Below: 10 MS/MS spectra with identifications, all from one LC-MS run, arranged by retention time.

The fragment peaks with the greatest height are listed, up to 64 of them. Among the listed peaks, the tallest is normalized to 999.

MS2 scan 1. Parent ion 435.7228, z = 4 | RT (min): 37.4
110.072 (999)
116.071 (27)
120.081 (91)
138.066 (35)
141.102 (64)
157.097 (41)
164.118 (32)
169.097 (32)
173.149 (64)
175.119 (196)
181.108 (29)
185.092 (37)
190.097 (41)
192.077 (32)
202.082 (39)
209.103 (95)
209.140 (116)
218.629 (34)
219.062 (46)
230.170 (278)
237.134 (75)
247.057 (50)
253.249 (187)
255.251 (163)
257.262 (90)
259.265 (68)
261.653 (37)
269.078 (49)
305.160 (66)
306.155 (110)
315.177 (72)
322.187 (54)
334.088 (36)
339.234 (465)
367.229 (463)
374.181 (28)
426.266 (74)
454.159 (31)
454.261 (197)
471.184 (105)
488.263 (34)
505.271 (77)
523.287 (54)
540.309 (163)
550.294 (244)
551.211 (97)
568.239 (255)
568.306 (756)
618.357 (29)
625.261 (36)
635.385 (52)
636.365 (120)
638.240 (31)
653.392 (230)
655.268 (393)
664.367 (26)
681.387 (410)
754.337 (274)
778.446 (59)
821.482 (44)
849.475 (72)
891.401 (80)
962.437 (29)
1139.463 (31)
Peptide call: [+229.1629]-HSNIPAHVSPC[+45.9877]FR
How sure: highly likely, 90%
Not ruled out: -
Interpreted peaks:
110.072 (999) (imm(H))
116.071 (27) (?)
120.081 (91) (imm(F))
138.066 (35) (?)
141.102 (64) (internal PA-CO)
157.097 (41) (internal SP-CO)
164.118 (32) (?)
169.097 (32) (internal PA)
173.149 (64) (?)
175.119 (196) (y1)
181.108 (29) (internal AH-CO)
185.092 (37) (internal SP)
190.097 (41) (?)
192.077 (32) (?)
202.082 (39) (internal SN)
209.103 (95) (internal AH)
209.140 (116) (internal HV-CO)
218.629 (34) (b2-H2O(2+))
219.062 (46) (internal PC[+45.9877]-CO)
230.170 (278) (intact tag)
237.134 (75) (internal HV)
247.057 (50) (internal PC[+45.9877])
253.249 (187) (?)
255.251 (163) (?)
257.262 (90) (?)
259.265 (68) (?)
261.653 (37) (?)
269.078 (49) (?)
305.160 (66) (y2-NH3)
306.155 (110) (internal PAH)
315.177 (72) (?)
322.187 (54) (y2)
334.088 (36) (internal SPC[+45.9877])
339.234 (465) (a1)
367.229 (463) (b1)
374.181 (28) (?)
426.266 (74) (a2)
454.159 (31) (y3-NH3)
454.261 (197) (b2)
471.184 (105) (y3)
488.263 (34) (?)
505.271 (77) (?)
523.287 (54) (?)
540.309 (163) (a3)
550.294 (244) (b3-H2O)
551.211 (97) (y4-NH3)
568.239 (255) (y4)
568.306 (756) (b3)
618.357 (29) (?)
625.261 (36) (?)
635.385 (52) (?)
636.365 (120) (?)
638.240 (31) (y5-NH3)
653.392 (230) (a4)
655.268 (393) (y5)
664.367 (26) (b4-NH3)
681.387 (410) (b4)
754.337 (274) (y6)
778.446 (59) (b5)
821.482 (44) (a6)
849.475 (72) (b6)
891.401 (80) (y7)
962.437 (29) (y8)
1139.463 (31) (?)

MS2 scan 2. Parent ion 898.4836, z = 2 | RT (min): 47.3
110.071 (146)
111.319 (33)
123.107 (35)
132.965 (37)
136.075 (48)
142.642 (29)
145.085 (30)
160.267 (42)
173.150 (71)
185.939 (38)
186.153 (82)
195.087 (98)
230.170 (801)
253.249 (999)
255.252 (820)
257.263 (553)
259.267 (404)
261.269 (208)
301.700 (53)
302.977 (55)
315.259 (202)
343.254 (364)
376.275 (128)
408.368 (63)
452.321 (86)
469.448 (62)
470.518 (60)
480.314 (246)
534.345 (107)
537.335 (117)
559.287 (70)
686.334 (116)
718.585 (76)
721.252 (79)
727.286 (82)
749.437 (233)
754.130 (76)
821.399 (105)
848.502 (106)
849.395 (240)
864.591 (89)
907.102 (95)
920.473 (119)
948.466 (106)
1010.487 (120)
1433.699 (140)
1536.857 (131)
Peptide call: [+229.1629]-LHGC[+45.9877]YVVGSAGTK[+229.1629]
How sure: highly likely, 90%
Not ruled out: -
Interpreted peaks:
110.071 (146) (imm(H))
111.319 (33) (?)
123.107 (35) (?)
132.965 (37) (?)
136.075 (48) (imm(Y))
142.642 (29) (?)
145.085 (30) (?)
160.267 (42) (?)
173.150 (71) (?)
185.939 (38) (?)
186.153 (82) (?)
195.087 (98) (?)
230.170 (801) (intact tag)
253.249 (999) (?)
255.252 (820) (?)
257.263 (553) (?)
259.267 (404) (?)
261.269 (208) (?)
301.700 (53) (?)
302.977 (55) (?)
315.259 (202) (a1)
343.254 (364) (b1)
376.275 (128) (y1)
408.368 (63) (?)
452.321 (86) (a2)
469.448 (62) (?)
470.518 (60) (?)
480.314 (246) (b2)
534.345 (107) (y3)
537.335 (117) (b3)
559.287 (70) (?)
686.334 (116) (b4)
718.585 (76) (?)
721.252 (79) (?)
727.286 (82) (?)
749.437 (233) (y6)
754.130 (76) (?)
821.399 (105) (a5)
848.502 (106) (y7)
849.395 (240) (b5)
864.591 (89) (?)
907.102 (95) (?)
920.473 (119) (a6)
948.466 (106) (b6)
1010.487 (120) (?)
1433.699 (140) (?)
1536.857 (131) (?)

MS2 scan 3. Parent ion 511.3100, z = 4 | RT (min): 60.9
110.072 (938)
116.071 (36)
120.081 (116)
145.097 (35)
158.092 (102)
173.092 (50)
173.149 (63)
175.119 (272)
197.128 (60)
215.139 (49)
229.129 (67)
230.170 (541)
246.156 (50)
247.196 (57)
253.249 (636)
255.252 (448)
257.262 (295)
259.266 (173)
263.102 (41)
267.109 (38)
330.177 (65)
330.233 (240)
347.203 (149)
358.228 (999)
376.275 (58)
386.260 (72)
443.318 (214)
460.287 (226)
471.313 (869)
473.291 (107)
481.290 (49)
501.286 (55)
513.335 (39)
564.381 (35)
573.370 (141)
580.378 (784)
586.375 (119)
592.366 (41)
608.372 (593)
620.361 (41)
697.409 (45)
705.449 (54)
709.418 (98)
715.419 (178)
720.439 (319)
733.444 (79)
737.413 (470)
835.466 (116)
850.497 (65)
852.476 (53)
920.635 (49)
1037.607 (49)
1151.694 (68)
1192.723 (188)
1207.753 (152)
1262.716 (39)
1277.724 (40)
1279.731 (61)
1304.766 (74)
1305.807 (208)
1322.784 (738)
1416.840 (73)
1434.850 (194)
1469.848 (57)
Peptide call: [+229.1629]-QIHEIK[+229.1629]DFLLTAR
How sure: almost certain, 99%
Not ruled out: -
Formula: C88[13C]8H158N22[15N]2O24 | Precursor mass error: +0.9 ppm | Matched intensity: 80% | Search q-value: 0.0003 | Source protein: 60S ribosomal protein L38-1 (KIW84_072019, A0A9D4ZVH2)
Interpreted peaks:
110.072 (938) (imm(H))
116.071 (36) (?)
120.081 (116) (imm(F))
145.097 (35) (internal TA-CO)
158.092 (102) (y1-NH3)
173.092 (50) (internal TA)
173.149 (63) (?)
175.119 (272) (y1)
197.128 (60) (internal LT-H2O)
215.139 (49) (internal LT)
229.129 (67) (y2-NH3)
230.170 (541) (intact tag)
246.156 (50) (y2)
247.196 (57) (?)
253.249 (636) (?)
255.252 (448) (?)
257.262 (295) (?)
259.266 (173) (?)
263.102 (41) (internal DF)
267.109 (38) (internal HE)
330.177 (65) (y3-NH3)
330.233 (240) (a1)
347.203 (149) (y3)
358.228 (999) (b1)
376.275 (58) (?)
386.260 (72) (?)
443.318 (214) (a2)
460.287 (226) (y4)
471.313 (869) (b2)
473.291 (107) (internal K[+229.1629]D)
481.290 (49) (?)
501.286 (55) (?)
513.335 (39) (?)
564.381 (35) (?)
573.370 (141) (y5)
580.378 (784) (a3)
586.375 (119) (internal IK[+229.1629]D)
592.366 (41) (?)
608.372 (593) (b3)
620.361 (41) (internal K[+229.1629]DF)
697.409 (45) (?)
705.449 (54) (?)
709.418 (98) (y10-NH3(2+))
715.419 (178) (internal EIK[+229.1629]D)
720.439 (319) (y6)
733.444 (79) (internal IK[+229.1629]DF)
737.413 (470) (b4)
835.466 (116) (y7)
850.497 (65) (b5)
852.476 (53) (?)
920.635 (49) (?)
1037.607 (49) (?)
1151.694 (68) (?)
1192.723 (188) (y8)
1207.753 (152) (b6)
1262.716 (39) (?)
1277.724 (40) (?)
1279.731 (61) (?)
1304.766 (74) (b7-H2O)
1305.807 (208) (y9)
1322.784 (738) (b7)
1416.840 (73) (y10-H2O)
1434.850 (194) (y10)
1469.848 (57) (b8)

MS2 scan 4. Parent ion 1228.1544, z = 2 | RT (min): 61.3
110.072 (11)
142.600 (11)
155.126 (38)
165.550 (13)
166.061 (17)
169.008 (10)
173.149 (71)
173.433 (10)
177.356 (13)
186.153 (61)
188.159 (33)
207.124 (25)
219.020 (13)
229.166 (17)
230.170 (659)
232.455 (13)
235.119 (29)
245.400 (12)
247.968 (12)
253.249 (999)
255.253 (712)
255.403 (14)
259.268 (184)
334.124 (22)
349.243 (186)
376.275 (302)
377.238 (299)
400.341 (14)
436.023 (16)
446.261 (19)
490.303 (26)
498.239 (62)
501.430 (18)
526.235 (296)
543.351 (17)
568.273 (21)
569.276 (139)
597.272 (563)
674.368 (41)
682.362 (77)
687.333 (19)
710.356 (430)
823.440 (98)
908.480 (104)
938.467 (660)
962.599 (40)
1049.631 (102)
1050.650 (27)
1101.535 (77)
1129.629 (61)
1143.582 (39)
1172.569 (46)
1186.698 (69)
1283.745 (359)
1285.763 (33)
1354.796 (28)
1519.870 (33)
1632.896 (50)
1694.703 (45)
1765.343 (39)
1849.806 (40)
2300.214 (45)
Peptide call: [+229.1629]-FC[+45.9877]ALIDYAPHSNK[+229.1629]DK[+229.1629]
How sure: highly likely, 90%
Not ruled out: -
Interpreted peaks:
110.072 (11) (imm(H))
142.600 (11) (?)
155.126 (38) (?)
165.550 (13) (?)
166.061 (17) (?)
169.008 (10) (?)
173.149 (71) (?)
173.433 (10) (?)
177.356 (13) (?)
186.153 (61) (?)
188.159 (33) (?)
207.124 (25) (internal PH-CO)
219.020 (13) (?)
229.166 (17) (?)
230.170 (659) (intact tag)
232.455 (13) (?)
235.119 (29) (internal PH)
245.400 (12) (?)
247.968 (12) (?)
253.249 (999) (?)
255.253 (712) (?)
255.403 (14) (?)
259.268 (184) (?)
334.124 (22) (internal C[+45.9877]AL)
349.243 (186) (a1)
376.275 (302) (y1)
377.238 (299) (b1)
400.341 (14) (?)
436.023 (16) (?)
446.261 (19) (?)
490.303 (26) (?)
498.239 (62) (a2)
501.430 (18) (?)
526.235 (296) (b2)
543.351 (17) (?)
568.273 (21) (?)
569.276 (139) (a3)
597.272 (563) (b3)
674.368 (41) (internal SNK[+229.1629]D)
682.362 (77) (a4)
687.333 (19) (?)
710.356 (430) (b4)
823.440 (98) (b5)
908.480 (104) (internal PHSNK[+229.1629]D)
938.467 (660) (b6)
962.599 (40) (y4)
1049.631 (102) (y5)
1050.650 (27) (?)
1101.535 (77) (b7)
1129.629 (61) (?)
1143.582 (39) (?)
1172.569 (46) (b8)
1186.698 (69) (y6)
1283.745 (359) (y7)
1285.763 (33) (?)
1354.796 (28) (?)
1519.870 (33) (?)
1632.896 (50) (?)
1694.703 (45) (?)
1765.343 (39) (?)
1849.806 (40) (?)
2300.214 (45) (?)

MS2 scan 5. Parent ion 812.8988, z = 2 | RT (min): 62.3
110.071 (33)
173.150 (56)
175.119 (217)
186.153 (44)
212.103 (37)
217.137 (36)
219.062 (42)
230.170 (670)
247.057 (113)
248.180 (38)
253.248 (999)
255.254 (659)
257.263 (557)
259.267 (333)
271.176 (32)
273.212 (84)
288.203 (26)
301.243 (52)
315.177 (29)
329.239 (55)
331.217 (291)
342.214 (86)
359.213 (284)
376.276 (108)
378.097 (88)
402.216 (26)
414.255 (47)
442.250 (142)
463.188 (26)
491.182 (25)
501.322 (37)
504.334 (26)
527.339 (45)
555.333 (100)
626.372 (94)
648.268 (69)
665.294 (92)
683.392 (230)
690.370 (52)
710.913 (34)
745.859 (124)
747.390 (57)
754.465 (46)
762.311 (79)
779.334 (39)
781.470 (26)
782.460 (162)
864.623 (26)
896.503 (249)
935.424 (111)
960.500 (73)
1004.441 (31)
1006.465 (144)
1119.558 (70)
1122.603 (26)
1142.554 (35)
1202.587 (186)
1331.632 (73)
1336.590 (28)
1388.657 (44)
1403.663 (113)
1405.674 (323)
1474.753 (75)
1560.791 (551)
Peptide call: [+229.1629]-EM[+15.9949]LAGVNPC[+45.9877]MIR
How sure: highly likely, 90%
Not ruled out: -
Interpreted peaks:
110.071 (33) (?)
173.150 (56) (?)
175.119 (217) (y1)
186.153 (44) (?)
212.103 (37) (?)
217.137 (36) (?)
219.062 (42) (?)
230.170 (670) (intact tag)
247.057 (113) (?)
248.180 (38) (?)
253.248 (999) (?)
255.254 (659) (?)
257.263 (557) (?)
259.267 (333) (?)
271.176 (32) (y2-NH3)
273.212 (84) (?)
288.203 (26) (y2)
301.243 (52) (?)
315.177 (29) (?)
329.239 (55) (?)
331.217 (291) (a1)
342.214 (86) (?)
359.213 (284) (b1)
376.276 (108) (?)
378.097 (88) (?)
402.216 (26) (y3-NH3)
414.255 (47) (?)
442.250 (142) (b2-CH4SO)
463.188 (26) (?)
491.182 (25) (?)
501.322 (37) (?)
504.334 (26) (?)
527.339 (45) (?)
555.333 (100) (b3-CH4SO)
626.372 (94) (b4-CH4SO)
648.268 (69) (y5-NH3)
665.294 (92) (y5)
683.392 (230) (b5-CH4SO)
690.370 (52) (b4)
710.913 (34) (?)
745.859 (124) (?)
747.390 (57) (b5)
754.465 (46) (?)
762.311 (79) (y6-NH3)
779.334 (39) (y6)
781.470 (26) (?)
782.460 (162) (b6-CH4SO)
864.623 (26) (?)
896.503 (249) (b7-CH4SO)
935.424 (111) (y8)
960.500 (73) (b7)
1004.441 (31) (?)
1006.465 (144) (y9)
1119.558 (70) (?)
1122.603 (26) (?)
1142.554 (35) (b9-CH4SO)
1202.587 (186) (y11-CH4SO)
1331.632 (73) (?)
1336.590 (28) (?)
1388.657 (44) (?)
1403.663 (113) (?)
1405.674 (323) (?)
1474.753 (75) (?)
1560.791 (551) (?)

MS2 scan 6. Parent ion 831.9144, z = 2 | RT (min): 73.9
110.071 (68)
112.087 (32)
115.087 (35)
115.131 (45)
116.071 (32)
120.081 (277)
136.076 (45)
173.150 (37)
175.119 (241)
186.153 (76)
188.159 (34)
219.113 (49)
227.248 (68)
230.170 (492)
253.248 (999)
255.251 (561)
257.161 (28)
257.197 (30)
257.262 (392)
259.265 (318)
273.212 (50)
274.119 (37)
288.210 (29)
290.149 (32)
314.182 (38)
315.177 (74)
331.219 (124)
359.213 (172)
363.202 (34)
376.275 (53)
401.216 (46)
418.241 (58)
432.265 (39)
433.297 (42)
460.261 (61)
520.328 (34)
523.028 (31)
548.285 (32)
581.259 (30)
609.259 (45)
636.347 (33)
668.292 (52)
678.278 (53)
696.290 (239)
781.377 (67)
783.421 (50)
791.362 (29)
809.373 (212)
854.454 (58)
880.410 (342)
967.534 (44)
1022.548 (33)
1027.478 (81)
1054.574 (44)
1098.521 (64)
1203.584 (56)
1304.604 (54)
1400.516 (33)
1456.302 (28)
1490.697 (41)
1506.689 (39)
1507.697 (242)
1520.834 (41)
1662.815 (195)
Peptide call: [+229.1629]-ETC[+45.9877]SIAFAFSGVR
How sure: highly likely, 90%
Not ruled out: -
Interpreted peaks:
110.071 (68) (?)
112.087 (32) (imm(R-NH3))
115.087 (35) (?)
115.131 (45) (?)
116.071 (32) (?)
120.081 (277) (imm(F))
136.076 (45) (?)
173.150 (37) (?)
175.119 (241) (y1)
186.153 (76) (?)
188.159 (34) (?)
219.113 (49) (?)
227.248 (68) (?)
230.170 (492) (intact tag)
253.248 (999) (?)
255.251 (561) (?)
257.161 (28) (y2-NH3)
257.197 (30) (?)
257.262 (392) (?)
259.265 (318) (?)
273.212 (50) (?)
274.119 (37) (?)
288.210 (29) (?)
290.149 (32) (internal AFA)
314.182 (38) (y3-NH3)
315.177 (74) (?)
331.219 (124) (a1)
359.213 (172) (b1)
363.202 (34) (?)
376.275 (53) (?)
401.216 (46) (y4-NH3)
418.241 (58) (y4)
432.265 (39) (a2)
433.297 (42) (?)
460.261 (61) (b2)
520.328 (34) (?)
523.028 (31) (?)
548.285 (32) (y5-NH3)
581.259 (30) (a3)
609.259 (45) (b3)
636.347 (33) (y6)
668.292 (52) (a4)
678.278 (53) (b4-H2O)
696.290 (239) (b4)
781.377 (67) (a5)
783.421 (50) (y7)
791.362 (29) (b5-H2O)
809.373 (212) (b5)
854.454 (58) (y8)
880.410 (342) (b6)
967.534 (44) (y9)
1022.548 (33) (?)
1027.478 (81) (b7)
1054.574 (44) (y10)
1098.521 (64) (b8)
1203.584 (56) (?)
1304.604 (54) (y12)
1400.516 (33) (?)
1456.302 (28) (?)
1490.697 (41) (?)
1506.689 (39) (?)
1507.697 (242) (?)
1520.834 (41) (?)
1662.815 (195) (precursor)

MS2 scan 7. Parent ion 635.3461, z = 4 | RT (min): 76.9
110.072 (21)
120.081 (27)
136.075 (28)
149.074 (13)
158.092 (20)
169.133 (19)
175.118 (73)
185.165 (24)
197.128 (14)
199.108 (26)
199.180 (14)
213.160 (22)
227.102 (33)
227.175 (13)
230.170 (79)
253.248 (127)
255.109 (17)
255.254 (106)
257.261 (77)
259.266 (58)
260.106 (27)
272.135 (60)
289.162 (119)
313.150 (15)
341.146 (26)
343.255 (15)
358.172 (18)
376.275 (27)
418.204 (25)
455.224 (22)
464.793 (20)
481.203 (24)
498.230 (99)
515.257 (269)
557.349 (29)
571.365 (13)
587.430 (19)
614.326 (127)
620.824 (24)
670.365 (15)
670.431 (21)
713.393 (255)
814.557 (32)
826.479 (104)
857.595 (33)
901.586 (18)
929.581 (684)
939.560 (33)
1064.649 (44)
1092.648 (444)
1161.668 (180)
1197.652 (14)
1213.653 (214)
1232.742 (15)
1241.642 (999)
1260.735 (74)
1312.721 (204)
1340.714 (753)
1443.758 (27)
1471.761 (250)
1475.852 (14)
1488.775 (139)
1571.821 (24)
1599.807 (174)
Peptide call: [+229.1629]-K[+229.1629]INDYC[+45.9877]VMQLIVVPENR
How sure: highly likely, 90%
Not ruled out: -
Source protein: Poly [ADP-ribose] polymerase (KIW84_074439, A0A9D4VTX5)
Interpreted peaks:
110.072 (21) (?)
120.081 (27) (?)
136.075 (28) (imm(Y))
149.074 (13) (?)
158.092 (20) (y1-NH3)
169.133 (19) (internal VP-CO)
175.118 (73) (y1)
185.165 (24) (internal IV-CO)
197.128 (14) (internal VP)
199.108 (26) (internal PE-CO)
199.180 (14) (internal LI-CO)
213.160 (22) (internal IV)
227.102 (33) (internal PE)
227.175 (13) (internal LI)
230.170 (79) (intact tag)
253.248 (127) (?)
255.109 (17) (?)
255.254 (106) (?)
257.261 (77) (?)
259.266 (58) (?)
260.106 (27) (internal MQ)
272.135 (60) (y2-NH3)
289.162 (119) (y2)
313.150 (15) (?)
341.146 (26) (internal PEN)
343.255 (15) (?)
358.172 (18) (?)
376.275 (27) (?)
418.204 (25) (y3)
455.224 (22) (?)
464.793 (20) (?)
481.203 (24) (?)
498.230 (99) (y4-NH3)
515.257 (269) (y4)
557.349 (29) (?)
571.365 (13) (?)
587.430 (19) (b1)
614.326 (127) (y5)
620.824 (24) (?)
670.365 (15) (?)
670.431 (21) (?)
713.393 (255) (y6)
814.557 (32) (b3)
826.479 (104) (y7)
857.595 (33) (?)
901.586 (18) (a4)
929.581 (684) (b4)
939.560 (33) (y8)
1064.649 (44) (a5)
1092.648 (444) (b5)
1161.668 (180) (?)
1197.652 (14) (?)
1213.653 (214) (a6)
1232.742 (15) (?)
1241.642 (999) (b6)
1260.735 (74) (?)
1312.721 (204) (a7)
1340.714 (753) (b7)
1443.758 (27) (a8)
1471.761 (250) (b8)
1475.852 (14) (?)
1488.775 (139) (?)
1571.821 (24) (a9)
1599.807 (174) (b9)

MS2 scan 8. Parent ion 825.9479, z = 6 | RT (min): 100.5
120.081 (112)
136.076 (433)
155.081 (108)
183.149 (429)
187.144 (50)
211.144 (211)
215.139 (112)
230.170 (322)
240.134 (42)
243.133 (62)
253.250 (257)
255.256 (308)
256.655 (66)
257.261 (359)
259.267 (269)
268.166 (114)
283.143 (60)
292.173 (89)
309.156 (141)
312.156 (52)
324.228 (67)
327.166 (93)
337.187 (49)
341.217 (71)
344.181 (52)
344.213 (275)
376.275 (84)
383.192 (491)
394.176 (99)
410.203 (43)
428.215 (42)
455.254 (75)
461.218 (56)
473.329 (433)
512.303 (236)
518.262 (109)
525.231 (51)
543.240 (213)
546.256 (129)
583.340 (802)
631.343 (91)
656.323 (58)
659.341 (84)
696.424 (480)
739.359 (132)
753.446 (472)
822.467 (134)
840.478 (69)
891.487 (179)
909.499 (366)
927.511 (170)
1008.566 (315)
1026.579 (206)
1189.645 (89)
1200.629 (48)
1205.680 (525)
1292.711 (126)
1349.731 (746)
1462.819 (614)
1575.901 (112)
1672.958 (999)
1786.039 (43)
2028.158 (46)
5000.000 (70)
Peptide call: [+229.1629]-NPAALGSSVYFTAPGLDYIPTQTDLTIEIPILGSPC[+45.9877]K[+229.1629]EPK[+229.1629]
How sure: highly likely, 90%
Not ruled out: -
Source protein: Uncharacterized protein (KIW84_051073, A0A9D5ADD6)
Interpreted peaks:
120.081 (112) (imm(F))
136.076 (433) (imm(Y))
155.081 (108) (internal PG)
183.149 (429) (internal IP-CO)
187.144 (50) (internal LT-CO)
211.144 (211) (internal IP)
215.139 (112) (internal LT)
230.170 (322) (intact tag)
240.134 (42) (internal PAA)
243.133 (62) (internal IE)
253.250 (257) (?)
255.256 (308) (?)
256.655 (66) (?)
257.261 (359) (?)
259.267 (269) (?)
268.166 (114) (internal PGL)
283.143 (60) (?)
292.173 (89) (?)
309.156 (141) (internal PTQ-H2O)
312.156 (52) (?)
324.228 (67) (internal IPI)
327.166 (93) (internal PTQ)
337.187 (49) (?)
341.217 (71) (?)
344.181 (52) (internal TIE)
344.213 (275) (b1)
376.275 (84) (y1)
383.192 (491) (internal PGLD)
394.176 (99) (?)
410.203 (43) (?)
428.215 (42) (internal PTQT)
455.254 (75) (?)
461.218 (56) (?)
473.329 (433) (y2)
512.303 (236) (b3)
518.262 (109) (?)
525.231 (51) (?)
543.240 (213) (internal PTQTD)
546.256 (129) (internal PGLDY)
583.340 (802) (b4)
631.343 (91) (?)
656.323 (58) (internal PTQTDL)
659.341 (84) (internal PGLDYI)
696.424 (480) (b5)
739.359 (132) (?)
753.446 (472) (b6)
822.467 (134) (b7-H2O)
840.478 (69) (b7)
891.487 (179) (?)
909.499 (366) (b8-H2O)
927.511 (170) (b8)
1008.566 (315) (b9-H2O)
1026.579 (206) (b9)
1189.645 (89) (b10)
1200.629 (48) (?)
1205.680 (525) (y6)
1292.711 (126) (y7)
1349.731 (746) (y8)
1462.819 (614) (y9)
1575.901 (112) (y10)
1672.958 (999) (y11)
1786.039 (43) (y12)
2028.158 (46) (y14)
5000.000 (70) (?)

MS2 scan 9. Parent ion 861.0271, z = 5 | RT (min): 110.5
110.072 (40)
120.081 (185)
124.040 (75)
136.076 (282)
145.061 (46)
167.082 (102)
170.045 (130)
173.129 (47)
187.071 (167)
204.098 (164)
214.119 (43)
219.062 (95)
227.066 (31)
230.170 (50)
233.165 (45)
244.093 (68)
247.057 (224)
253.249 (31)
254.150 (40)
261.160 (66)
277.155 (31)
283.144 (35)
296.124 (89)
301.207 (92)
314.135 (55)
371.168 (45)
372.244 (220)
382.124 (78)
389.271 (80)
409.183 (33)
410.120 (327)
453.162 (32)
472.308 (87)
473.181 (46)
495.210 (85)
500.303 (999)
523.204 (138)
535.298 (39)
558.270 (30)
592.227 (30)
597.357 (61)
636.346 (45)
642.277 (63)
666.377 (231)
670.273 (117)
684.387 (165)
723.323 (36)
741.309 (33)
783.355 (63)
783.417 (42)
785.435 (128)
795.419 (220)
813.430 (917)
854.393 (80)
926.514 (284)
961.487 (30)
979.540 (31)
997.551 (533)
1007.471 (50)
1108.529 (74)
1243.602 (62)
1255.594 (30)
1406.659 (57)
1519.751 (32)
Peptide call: [+229.1629]-AAQPSEIAPC[+45.9877]YLFLASLQDSSYFTGQVLHPNGGM[+15.9949]IVNA
How sure: highly likely, 90%
Not ruled out: -
Source protein: NADPH-dependent aldehyde reductase 1 (KIW84_040221, A0A9D4X4R2)
Interpreted peaks:
110.072 (40) (imm(H))
120.081 (185) (imm(F))
124.040 (75) (?)
136.076 (282) (imm(Y))
145.061 (46) (?)
167.082 (102) (?)
170.045 (130) (?)
173.129 (47) (?)
187.071 (167) (y2-NH3)
204.098 (164) (y2)
214.119 (43) (internal VN)
219.062 (95) (internal PC[+45.9877]-CO)
227.066 (31) (?)
230.170 (50) (intact tag)
233.165 (45) (internal LF-CO)
244.093 (68) (internal QD)
247.057 (224) (internal PC[+45.9877])
253.249 (31) (?)
254.150 (40) (?)
261.160 (66) (internal LF)
277.155 (31) (internal YL)
283.144 (35) (?)
296.124 (89) (internal PSE-H2O)
301.207 (92) (b1)
314.135 (55) (internal PSE)
371.168 (45) (?)
372.244 (220) (b2)
382.124 (78) (?)
389.271 (80) (?)
409.183 (33) (?)
410.120 (327) (internal PC[+45.9877]Y)
453.162 (32) (internal DSSY)
472.308 (87) (a3)
473.181 (46) (internal PNGGM[+15.9949])
495.210 (85) (?)
500.303 (999) (b3)
523.204 (138) (internal PC[+45.9877]YL)
535.298 (39) (?)
558.270 (30) (?)
592.227 (30) (?)
597.357 (61) (b4)
636.346 (45) (?)
642.277 (63) (?)
666.377 (231) (b5-H2O)
670.273 (117) (internal PC[+45.9877]YLF)
684.387 (165) (b5)
723.323 (36) (?)
741.309 (33) (?)
783.355 (63) (internal PC[+45.9877]YLFL)
783.417 (42) (?)
785.435 (128) (a6)
795.419 (220) (b6-H2O)
813.430 (917) (b6)
854.393 (80) (?)
926.514 (284) (b7)
961.487 (30) (y10-CH4SO)
979.540 (31) (b8-H2O)
997.551 (533) (b8)
1007.471 (50) (?)
1108.529 (74) (?)
1243.602 (62) (b10)
1255.594 (30) (?)
1406.659 (57) (b11)
1519.751 (32) (b12)

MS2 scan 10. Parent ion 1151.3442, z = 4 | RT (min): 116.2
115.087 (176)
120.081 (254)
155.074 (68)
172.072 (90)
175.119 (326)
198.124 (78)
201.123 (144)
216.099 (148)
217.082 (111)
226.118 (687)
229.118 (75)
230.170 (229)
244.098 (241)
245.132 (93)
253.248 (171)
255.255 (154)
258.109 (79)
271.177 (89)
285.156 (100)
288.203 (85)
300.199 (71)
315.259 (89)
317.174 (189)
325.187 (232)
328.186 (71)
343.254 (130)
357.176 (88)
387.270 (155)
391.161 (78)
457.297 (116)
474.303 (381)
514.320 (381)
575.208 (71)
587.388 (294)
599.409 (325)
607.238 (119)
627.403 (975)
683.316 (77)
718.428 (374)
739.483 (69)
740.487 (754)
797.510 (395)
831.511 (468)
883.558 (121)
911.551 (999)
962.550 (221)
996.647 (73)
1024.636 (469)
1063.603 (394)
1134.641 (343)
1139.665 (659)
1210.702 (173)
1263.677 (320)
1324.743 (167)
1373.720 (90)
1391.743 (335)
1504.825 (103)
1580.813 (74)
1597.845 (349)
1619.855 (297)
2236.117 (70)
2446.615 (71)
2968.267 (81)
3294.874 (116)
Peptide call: [+229.1629]-INGLLGNIDANTGDPQVGWDTDQFLVDIQEATMIMLSVIR
How sure: almost certain, 99%
Not ruled out: -
Formula: C199[13C]4H326N51[15N]O65S2 | Precursor mass error: +2.8 ppm | Matched intensity: 89% | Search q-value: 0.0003 | Source protein: Xylose isomerase (KIW84_040385, A0A9D4XA28)
Interpreted peaks:
115.087 (176) (?)
120.081 (254) (imm(F))
155.074 (68) (?)
172.072 (90) (internal NG)
175.119 (326) (y1)
198.124 (78) (internal PQ-CO)
201.123 (144) (internal LS)
216.099 (148) (internal NT)
217.082 (111) (internal DT)
226.118 (687) (internal PQ)
229.118 (75) (internal ID)
230.170 (229) (intact tag)
244.098 (241) (?)
245.132 (93) (internal MI)
253.248 (171) (?)
255.255 (154) (?)
258.109 (79) (internal QE)
271.177 (89) (y2-NH3)
285.156 (100) (internal NGL)
288.203 (85) (y2)
300.199 (71) (?)
315.259 (89) (a1)
317.174 (189) (?)
325.187 (232) (internal PQV)
328.186 (71) (internal LVD)
343.254 (130) (b1)
357.176 (88) (internal DIQ)
387.270 (155) (y3)
391.161 (78) (internal DQF)
457.297 (116) (b2)
474.303 (381) (y4)
514.320 (381) (b3)
575.208 (71) (?)
587.388 (294) (y5)
599.409 (325) (a4)
607.238 (119) (?)
627.403 (975) (b4)
683.316 (77) (internal PQVGWD)
718.428 (374) (y6)
739.483 (69) (?)
740.487 (754) (b5)
797.510 (395) (b6)
831.511 (468) (y7)
883.558 (121) (a7)
911.551 (999) (b7)
962.550 (221) (y8)
996.647 (73) (a8)
1024.636 (469) (b8)
1063.603 (394) (y9)
1134.641 (343) (y10)
1139.665 (659) (b9)
1210.702 (173) (b10)
1263.677 (320) (y11)
1324.743 (167) (b11)
1373.720 (90) (y12-H2O)
1391.743 (335) (y12)
1504.825 (103) (y13)
1580.813 (74) (b14-NH3)
1597.845 (349) (b14)
1619.855 (297) (y14)
2236.117 (70) (?)
2446.615 (71) (?)
2968.267 (81) (?)
3294.874 (116) (?)

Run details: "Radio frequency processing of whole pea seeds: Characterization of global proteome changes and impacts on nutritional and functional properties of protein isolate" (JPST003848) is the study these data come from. The sample is from Lathyrus oleraceus subsp. oleraceus. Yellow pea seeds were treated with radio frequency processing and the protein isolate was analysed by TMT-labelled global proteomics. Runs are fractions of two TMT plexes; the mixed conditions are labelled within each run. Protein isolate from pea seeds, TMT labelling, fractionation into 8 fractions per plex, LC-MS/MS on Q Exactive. The sample: material: seed protein isolate. The digesting enzyme was trypsin. Data acquired on Q Exactive.